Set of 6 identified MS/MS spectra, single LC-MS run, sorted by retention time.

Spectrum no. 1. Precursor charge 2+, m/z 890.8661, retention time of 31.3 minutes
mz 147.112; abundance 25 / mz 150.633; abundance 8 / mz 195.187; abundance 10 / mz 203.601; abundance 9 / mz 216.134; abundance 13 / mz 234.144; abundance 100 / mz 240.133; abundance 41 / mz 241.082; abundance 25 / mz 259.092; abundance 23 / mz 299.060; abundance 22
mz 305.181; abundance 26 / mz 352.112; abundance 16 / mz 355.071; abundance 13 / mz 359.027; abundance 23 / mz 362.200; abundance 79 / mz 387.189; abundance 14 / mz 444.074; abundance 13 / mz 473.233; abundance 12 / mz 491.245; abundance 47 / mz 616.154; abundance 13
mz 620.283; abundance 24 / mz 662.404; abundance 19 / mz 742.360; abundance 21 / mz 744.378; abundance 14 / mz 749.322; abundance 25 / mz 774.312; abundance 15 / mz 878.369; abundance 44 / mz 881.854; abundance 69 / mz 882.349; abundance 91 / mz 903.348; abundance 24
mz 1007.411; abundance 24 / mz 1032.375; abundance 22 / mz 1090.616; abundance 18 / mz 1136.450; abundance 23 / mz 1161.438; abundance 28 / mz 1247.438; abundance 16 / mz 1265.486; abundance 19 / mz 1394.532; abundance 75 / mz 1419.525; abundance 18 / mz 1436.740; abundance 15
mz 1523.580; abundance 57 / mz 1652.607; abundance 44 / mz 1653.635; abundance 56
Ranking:
1) KEEEEEEEEEEGASK: 99%
Mass error: +0.3 ppm
Share of listed intensity explained: 78%
Bond coverage: 14 of 14
Source protein: Alpha-internexin (Ina, P23565)
Location: 448-462
Interpreted peaks:
mz,ion
147.112,y1
234.144,y2
305.181,y3
362.200,y4
491.245,y5
620.283,y6
749.322,y7
878.369,y8
1007.411,y9
1136.450,y10
1265.486,y11
1394.532,y12
1523.580,y13
1652.607,y14
387.189,b3
774.312,b6
903.348,b7
1032.375,b8
1161.438,b9
1419.525,b11
216.134,y2-H2O
473.233,y5-H2O
240.133,b2-H2O
881.854,precursor-H2O++
882.349,precursor-NH3++
241.082,int EE-H2O
259.092,int EE

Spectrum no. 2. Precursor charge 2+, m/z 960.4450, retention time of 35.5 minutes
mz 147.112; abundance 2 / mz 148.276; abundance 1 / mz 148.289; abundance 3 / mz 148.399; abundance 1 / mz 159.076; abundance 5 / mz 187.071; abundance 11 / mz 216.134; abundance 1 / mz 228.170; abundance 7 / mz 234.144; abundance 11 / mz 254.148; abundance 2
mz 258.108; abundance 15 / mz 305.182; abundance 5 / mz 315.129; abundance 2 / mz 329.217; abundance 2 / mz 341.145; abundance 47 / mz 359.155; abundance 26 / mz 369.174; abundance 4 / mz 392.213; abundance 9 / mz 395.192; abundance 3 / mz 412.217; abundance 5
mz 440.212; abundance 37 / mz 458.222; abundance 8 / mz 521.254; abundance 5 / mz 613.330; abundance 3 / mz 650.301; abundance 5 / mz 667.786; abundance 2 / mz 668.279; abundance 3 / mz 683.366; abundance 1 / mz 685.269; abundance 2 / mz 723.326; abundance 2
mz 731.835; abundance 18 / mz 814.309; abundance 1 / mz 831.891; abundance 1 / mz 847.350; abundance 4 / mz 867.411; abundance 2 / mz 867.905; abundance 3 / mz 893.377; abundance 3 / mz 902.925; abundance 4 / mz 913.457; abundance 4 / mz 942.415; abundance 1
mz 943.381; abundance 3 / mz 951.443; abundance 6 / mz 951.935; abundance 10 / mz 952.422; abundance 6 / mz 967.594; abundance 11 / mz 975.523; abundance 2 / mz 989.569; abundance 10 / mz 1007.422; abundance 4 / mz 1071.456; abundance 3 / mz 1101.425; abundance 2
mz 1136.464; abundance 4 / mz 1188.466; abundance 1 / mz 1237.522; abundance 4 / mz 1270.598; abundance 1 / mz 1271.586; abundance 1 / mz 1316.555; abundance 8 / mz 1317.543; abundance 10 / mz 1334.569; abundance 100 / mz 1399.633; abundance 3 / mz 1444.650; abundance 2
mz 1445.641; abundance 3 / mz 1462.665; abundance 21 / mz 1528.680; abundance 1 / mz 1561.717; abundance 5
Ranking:
1) DAATVKPTENNEEESASK: 99%
Mass error: -0.1 ppm
Share of listed intensity explained: 84%
Bond coverage: 16 of 17
Interpreted peaks:
mz,ion
147.112,y1
234.144,y2
305.182,y3
392.213,y4
521.254,y5
650.301,y6
893.377,y8
1007.422,y9
1136.464,y10
1237.522,y11
1334.569,y12
667.786,y12++
1462.665,y13
731.835,y13++
1561.717,y14
831.891,y15++
867.411,y16++
902.925,y17++
187.071,b2
258.108,b3
359.155,b4
458.222,b5
683.366,b7
913.457,b9
1270.598,b12
1399.633,b13
1528.680,b14
216.134,y2-H2O
1316.555,y12-H2O
1317.543,y12-NH3
1444.650,y13-H2O
1445.641,y13-NH3
723.326,y13-NH3++
341.145,b4-H2O
440.212,b5-H2O
159.076,a2
951.443,precursor-H2O++
951.935,precursor-NH3++
228.170,int VK
329.217,int TVK

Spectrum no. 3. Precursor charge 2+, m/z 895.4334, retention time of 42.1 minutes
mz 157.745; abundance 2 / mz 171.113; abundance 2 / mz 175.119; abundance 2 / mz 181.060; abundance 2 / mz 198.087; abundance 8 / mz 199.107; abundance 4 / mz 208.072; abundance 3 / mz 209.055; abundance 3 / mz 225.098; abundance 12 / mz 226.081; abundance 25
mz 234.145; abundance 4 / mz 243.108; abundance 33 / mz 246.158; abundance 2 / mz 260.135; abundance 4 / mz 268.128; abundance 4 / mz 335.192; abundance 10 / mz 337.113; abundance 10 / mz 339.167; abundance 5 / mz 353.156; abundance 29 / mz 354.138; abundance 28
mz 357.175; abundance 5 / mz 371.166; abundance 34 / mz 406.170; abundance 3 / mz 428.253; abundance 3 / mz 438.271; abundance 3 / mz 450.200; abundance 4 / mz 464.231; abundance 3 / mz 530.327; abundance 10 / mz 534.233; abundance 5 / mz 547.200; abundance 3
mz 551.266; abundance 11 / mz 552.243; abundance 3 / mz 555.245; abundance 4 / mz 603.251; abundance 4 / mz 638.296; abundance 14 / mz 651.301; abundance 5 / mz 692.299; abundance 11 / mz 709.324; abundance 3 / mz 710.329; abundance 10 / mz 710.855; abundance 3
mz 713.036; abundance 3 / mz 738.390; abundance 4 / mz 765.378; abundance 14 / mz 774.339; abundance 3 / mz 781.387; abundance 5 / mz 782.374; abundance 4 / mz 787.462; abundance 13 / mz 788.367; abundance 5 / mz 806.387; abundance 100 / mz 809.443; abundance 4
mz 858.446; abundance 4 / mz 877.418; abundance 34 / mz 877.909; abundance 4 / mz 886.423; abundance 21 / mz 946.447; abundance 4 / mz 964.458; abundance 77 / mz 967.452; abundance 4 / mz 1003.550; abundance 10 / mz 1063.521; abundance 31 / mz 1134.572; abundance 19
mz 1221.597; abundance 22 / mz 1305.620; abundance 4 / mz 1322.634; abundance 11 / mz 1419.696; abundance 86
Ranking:
1) QNQPTSAVSAPASSETSK: 99%
Mass error: +1.8 ppm
Share of listed intensity explained: 82%
Bond coverage: 15 of 17
Source protein: E3 SUMO-protein ligase RanBP2 (Ranbp2, A0A8I5YC36)
Location: 1625-1642
Interpreted peaks:
mz,ion
234.145,y2
335.192,y3
464.231,y4
551.266,y5
638.296,y6
709.324,y7
806.387,y8
877.418,y9
964.458,y10
1063.521,y11
1134.572,y12
1221.597,y13
1322.634,y14
1419.696,y15
243.108,b2
371.166,b3
534.233,y5-NH3
692.299,y7-NH3
788.367,y8-H2O
946.447,y10-H2O
1305.620,y14-NH3
765.378,y16-H2O++
225.098,b2-H2O
226.081,b2-NH3
353.156,b3-H2O
354.138,b3-NH3
552.243,b5-NH3
967.452,b10-NH3
886.423,precursor-H2O++
171.113,int AV
199.107,int PT
357.175,int PTSA

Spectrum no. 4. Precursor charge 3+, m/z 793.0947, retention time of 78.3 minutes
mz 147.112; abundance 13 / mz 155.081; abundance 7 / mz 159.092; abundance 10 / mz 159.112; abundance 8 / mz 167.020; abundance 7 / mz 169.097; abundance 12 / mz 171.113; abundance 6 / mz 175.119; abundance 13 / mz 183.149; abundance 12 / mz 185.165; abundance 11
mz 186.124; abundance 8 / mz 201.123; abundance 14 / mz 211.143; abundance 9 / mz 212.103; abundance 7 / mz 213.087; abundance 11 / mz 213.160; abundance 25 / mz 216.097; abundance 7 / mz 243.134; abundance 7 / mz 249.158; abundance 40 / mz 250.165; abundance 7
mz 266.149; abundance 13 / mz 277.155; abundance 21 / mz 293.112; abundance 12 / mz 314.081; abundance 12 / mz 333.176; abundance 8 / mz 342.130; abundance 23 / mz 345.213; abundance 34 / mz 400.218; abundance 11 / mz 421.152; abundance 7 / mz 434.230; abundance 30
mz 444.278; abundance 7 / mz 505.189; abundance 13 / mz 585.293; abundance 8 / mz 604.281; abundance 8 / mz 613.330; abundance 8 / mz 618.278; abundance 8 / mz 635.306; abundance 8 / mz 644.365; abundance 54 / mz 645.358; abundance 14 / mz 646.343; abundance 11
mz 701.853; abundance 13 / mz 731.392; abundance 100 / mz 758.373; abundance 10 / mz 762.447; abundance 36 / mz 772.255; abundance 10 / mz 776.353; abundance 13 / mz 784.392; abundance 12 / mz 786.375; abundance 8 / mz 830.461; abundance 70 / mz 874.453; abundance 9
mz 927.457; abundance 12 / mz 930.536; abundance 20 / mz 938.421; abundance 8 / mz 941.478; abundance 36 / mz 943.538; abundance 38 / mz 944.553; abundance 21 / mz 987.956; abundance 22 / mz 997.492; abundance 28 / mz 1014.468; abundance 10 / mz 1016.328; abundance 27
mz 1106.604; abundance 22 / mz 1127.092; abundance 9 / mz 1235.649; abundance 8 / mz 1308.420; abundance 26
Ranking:
1) ASKPLPPAPAPDEYLVSPITGEK: 99%
Mass error: +1.9 ppm
Share of listed intensity explained: 44%
Bond coverage: 12 of 22
Source protein: Splicing factor 3A subunit 1 (Sf3a1, D3ZQM0)
Location: 395-417
Interpreted peaks:
mz,ion
147.112,y1
333.176,y3
434.230,y4
644.365,y6
731.392,y7
830.461,y8
943.538,y9
1106.604,y10
1235.649,y11
249.158,b5++
762.447,b8
930.536,b10
266.149,int PPA
342.130,int PDE
505.189,int PDEY
618.278,int PDEYL

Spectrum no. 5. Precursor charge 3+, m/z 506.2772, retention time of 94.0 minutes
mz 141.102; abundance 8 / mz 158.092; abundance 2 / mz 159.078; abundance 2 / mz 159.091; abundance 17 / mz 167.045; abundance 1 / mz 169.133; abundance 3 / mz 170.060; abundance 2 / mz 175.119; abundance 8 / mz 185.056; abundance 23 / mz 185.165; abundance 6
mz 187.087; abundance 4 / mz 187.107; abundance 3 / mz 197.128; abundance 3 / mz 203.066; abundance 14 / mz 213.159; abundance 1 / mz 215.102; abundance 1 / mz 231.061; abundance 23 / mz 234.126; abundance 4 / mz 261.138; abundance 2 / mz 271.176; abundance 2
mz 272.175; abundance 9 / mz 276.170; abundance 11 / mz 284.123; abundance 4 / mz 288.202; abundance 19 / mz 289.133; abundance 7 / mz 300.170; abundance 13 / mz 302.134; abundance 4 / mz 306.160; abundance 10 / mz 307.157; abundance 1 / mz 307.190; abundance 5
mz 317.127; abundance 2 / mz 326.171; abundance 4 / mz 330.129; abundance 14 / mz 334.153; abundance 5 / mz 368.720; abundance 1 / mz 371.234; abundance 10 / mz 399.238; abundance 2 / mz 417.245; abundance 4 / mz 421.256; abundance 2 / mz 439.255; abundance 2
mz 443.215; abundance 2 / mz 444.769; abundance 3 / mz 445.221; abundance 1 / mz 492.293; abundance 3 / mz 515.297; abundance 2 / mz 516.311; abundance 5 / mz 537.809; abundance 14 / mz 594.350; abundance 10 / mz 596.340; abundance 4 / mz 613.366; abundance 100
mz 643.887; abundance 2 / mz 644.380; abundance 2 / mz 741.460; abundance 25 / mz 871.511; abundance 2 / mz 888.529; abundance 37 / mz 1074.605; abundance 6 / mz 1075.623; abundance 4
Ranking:
1) DDVLWFKPVELR: 99%
Mass error: +0.8 ppm
Share of listed intensity explained: 84%
Bond coverage: 10 of 11
Source protein: Pre-rRNA-processing protein TSR1 homolog (Tsr1, D3ZEM8)
Location: 729-740
Interpreted peaks:
mz,ion
175.119,y1
288.202,y2
417.245,y3
516.311,y4
613.366,y5
307.190,y5++
741.460,y6
371.234,y6++
888.529,y7
444.769,y7++
1074.605,y8
537.809,y8++
594.350,y9++
643.887,y10++
231.061,b2
330.129,b3
443.215,b4
158.092,y1-NH3
271.176,y2-NH3
399.238,y3-H2O
596.340,y5-NH3
203.066,a2
302.134,a3
169.133,int PV-CO
185.165,int VL-CO
187.107,int DV-CO
197.128,int PV
213.159,int VL
215.102,int DV
272.175,int LW-CO
276.170,int FK
300.170,int LW
306.160,int WF-CO
326.171,int PVE
334.153,int WF
439.255,int PVEL
159.091,Imm-W

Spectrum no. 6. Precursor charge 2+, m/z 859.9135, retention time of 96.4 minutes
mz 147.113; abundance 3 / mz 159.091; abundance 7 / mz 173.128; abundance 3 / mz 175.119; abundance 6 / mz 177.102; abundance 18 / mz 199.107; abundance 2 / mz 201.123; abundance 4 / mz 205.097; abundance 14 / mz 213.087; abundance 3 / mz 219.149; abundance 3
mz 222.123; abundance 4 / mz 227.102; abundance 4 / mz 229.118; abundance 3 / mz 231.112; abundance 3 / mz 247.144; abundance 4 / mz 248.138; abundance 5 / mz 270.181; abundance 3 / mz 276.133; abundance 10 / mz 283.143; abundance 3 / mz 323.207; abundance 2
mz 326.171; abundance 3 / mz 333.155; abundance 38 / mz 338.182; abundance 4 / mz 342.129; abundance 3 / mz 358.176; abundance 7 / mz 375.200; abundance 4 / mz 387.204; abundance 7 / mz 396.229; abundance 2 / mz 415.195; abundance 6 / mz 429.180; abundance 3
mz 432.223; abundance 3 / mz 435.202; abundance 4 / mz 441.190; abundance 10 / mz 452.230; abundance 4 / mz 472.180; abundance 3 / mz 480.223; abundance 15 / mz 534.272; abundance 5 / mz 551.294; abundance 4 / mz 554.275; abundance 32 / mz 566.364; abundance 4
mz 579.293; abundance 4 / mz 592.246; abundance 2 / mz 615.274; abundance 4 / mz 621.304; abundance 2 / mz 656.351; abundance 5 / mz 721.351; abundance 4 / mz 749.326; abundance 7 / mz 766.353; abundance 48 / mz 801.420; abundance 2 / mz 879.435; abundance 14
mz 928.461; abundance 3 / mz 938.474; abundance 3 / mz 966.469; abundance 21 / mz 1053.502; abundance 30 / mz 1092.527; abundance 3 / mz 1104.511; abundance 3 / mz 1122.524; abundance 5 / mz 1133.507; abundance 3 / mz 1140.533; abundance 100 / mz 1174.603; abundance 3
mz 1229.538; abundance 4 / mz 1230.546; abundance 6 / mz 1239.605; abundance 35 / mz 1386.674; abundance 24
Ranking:
1) GFQFVSSSLPDICYR: 99%
Mass error: -0.5 ppm
Share of listed intensity explained: 80%
Bond coverage: 12 of 14
Interpreted peaks:
mz,ion
175.119,y1
338.182,y2
441.190,y3
554.275,y4
766.353,y6
879.435,y7
966.469,y8
1053.502,y9
1140.533,y10
1239.605,y11
1386.674,y12
205.097,b2
333.155,b3
480.223,b4
579.293,b5
749.326,y6-NH3
1122.524,y10-H2O
177.102,a2
452.230,a4
551.294,a5
173.128,int SL-CO
201.123,int SL
213.087,int PD
219.149,int FV-CO
229.118,int DI
247.144,int FV
248.138,int FQ-CO
276.133,int FQ
326.171,int LPD
375.200,int QFV
429.180,int PDIC
592.246,int PDICY

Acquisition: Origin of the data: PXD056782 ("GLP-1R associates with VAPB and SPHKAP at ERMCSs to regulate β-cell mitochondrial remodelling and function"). Taxonomy: Rattus norvegicus. Anti-FLAG bead pull-down of SNAP/FLAG-hGLP-1R from INS-1 832/3 lysates; on-bead trypsin digestion in 1 M urea, C18 desalting; nano-LC on 75 cm C18 column, 90 min gradient; Q Exactive positive-mode DDA top-12 HCD. Conditions of this sample: material: beta cell line (insulinoma cells); extract: anti-FLAG co-immunoprecipitate, on-bead tryptic digest. The digestion used trypsin. Tandem mass spectra were obtained on Q Exactive by means of HCD fragmentation.